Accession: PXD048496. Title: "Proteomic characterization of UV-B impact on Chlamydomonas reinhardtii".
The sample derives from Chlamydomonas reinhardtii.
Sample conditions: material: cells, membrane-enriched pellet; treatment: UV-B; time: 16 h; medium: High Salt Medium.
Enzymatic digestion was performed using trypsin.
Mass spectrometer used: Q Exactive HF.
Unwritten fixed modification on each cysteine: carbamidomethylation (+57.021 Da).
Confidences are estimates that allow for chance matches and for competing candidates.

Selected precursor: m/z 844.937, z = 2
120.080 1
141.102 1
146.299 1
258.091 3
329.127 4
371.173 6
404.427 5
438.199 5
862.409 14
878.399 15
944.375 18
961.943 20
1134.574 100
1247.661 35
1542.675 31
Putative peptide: APCIIFIDEIDAVGR
Est. probability: 0.60
Also possible: something unlisted (0.40)
Observed mass: 1687.859 Da
Fragment annotation: 120.080 = imm. F; 141.102 = a2; 258.091 = int PC; 329.127 = b3; 371.173 = int PCI; 1134.574 = y10; 1247.661 = y11